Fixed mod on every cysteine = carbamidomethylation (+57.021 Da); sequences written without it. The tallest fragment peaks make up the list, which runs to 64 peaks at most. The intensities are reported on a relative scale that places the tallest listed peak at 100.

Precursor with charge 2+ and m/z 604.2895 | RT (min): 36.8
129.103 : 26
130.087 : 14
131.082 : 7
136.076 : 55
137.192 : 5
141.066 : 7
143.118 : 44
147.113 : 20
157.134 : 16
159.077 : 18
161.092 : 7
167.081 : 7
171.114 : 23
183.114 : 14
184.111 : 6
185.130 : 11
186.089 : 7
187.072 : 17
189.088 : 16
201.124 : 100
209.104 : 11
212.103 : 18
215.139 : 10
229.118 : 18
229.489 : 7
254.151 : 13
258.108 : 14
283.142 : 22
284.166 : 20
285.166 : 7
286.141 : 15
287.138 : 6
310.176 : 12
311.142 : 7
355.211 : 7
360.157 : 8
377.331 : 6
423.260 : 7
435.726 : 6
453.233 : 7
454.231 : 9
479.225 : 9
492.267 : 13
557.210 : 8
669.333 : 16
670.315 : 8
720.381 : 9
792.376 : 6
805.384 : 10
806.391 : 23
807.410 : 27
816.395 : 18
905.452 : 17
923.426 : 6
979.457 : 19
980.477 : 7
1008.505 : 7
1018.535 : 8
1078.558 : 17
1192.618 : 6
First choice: DIYFMDIYK
Probability correct: 99%
Alternative assignments: none
Monoisotopic mass: 1206.5631 Da
Share of listed intensity explained: 36%
Cleavages seen: 6 of 8
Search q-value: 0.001
Neutral mass: 1206.564 Da
Order not shown by the fragments: D1-I2, M5-D6
Fragment annotation:
* 129.103 = y1-H2O
* 130.087 = y1-NH3
* 136.076 = imm(Y)
* 147.113 = y1
* 201.124 = a2
* 229.118 = b2
* 310.176 = y2
* 360.157 = MDI internal
* 423.260 = y3
* 557.210 = YFMD internal
* 669.333 = y5
* 816.395 = y6
* 979.457 = y7
Another precursor seems to contribute: VADALTNAVAHVDDM(ox)PNALSALSDLHAHK (5+), giving b2 171.114, b3 286.141, y3 355.211, y4 492.267, y6 720.381, y7 807.410, y10 1078.558

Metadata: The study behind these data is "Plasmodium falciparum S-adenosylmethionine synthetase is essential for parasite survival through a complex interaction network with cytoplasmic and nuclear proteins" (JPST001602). Experimental condition: organism: Plasmodium falciparum; strain: NF54; extract: streptavidin pull-down of biotinylated proteins; method: nanoLC-MS/MS Orbitrap Exploris 480 DDA positive mode. Enzymatic digestion was performed using trypsin. Note that fragmentation was by HCD.